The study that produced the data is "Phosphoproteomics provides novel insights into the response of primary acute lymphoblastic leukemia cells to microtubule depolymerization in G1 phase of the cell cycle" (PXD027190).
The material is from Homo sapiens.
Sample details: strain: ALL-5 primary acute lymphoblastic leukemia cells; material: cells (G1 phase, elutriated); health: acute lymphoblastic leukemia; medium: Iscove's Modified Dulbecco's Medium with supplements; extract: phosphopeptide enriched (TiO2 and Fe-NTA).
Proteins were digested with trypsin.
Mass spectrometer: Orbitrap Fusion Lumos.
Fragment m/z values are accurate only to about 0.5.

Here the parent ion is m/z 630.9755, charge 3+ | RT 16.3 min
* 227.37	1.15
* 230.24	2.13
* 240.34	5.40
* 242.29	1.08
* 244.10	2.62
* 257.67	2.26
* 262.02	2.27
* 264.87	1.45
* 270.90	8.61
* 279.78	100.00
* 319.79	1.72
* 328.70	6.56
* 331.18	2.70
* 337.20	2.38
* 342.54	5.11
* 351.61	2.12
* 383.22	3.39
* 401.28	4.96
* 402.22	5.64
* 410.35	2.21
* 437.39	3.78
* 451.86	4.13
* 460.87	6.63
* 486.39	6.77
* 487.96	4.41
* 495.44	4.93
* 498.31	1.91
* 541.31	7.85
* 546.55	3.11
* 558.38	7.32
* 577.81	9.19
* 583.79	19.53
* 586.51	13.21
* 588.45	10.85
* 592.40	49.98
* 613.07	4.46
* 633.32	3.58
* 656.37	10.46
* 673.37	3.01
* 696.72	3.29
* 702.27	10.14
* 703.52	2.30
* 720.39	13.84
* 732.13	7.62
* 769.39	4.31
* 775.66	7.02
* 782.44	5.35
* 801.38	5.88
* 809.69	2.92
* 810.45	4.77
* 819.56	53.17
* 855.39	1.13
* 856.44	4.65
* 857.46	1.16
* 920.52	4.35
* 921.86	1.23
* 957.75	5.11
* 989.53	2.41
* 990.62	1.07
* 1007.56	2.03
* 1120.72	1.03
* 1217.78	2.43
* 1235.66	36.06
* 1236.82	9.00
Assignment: (tmt)-TASGSSVTSLDGTRS(ph)R
Estimated probability: 0.75
Not ruled out: (tmt)-TASGSSVTSLDGT(ph)RSR (0.25)
Source protein: Protein NDRG1 (NDRG1, Q92597); Location: 328-343; Protein's organism: Homo sapiens; Neutral mass: 1889.905 Da
Peak assignments for the leading candidate:
  244.10 y2-H3PO4
  279.78 y5-H3PO4²⁺
  328.70 y5²⁺
  331.18 b1
  337.20 y6-H3PO4²⁺
  402.22 b2
  437.39 y8-H3PO4²⁺
  460.87 b8²⁺
  486.39 y8²⁺
  487.96 y9-H3PO4²⁺
  498.31 y3
  558.38 y5-H3PO4
  586.51 y10²⁺
  633.32 b5
  656.37 y5
  702.27 y13²⁺ or b6-H2O
  720.39 b6
  732.13 y15-H3PO4²⁺
  775.66 b14²⁺
  801.38 b7-H2O
  819.56 b7
  920.52 b8
  989.53 b9-H2O
  990.62 b9-H2O isotope
  1007.56 b9
  1120.72 b10
  1235.66 b11
  1236.82 b11 isotope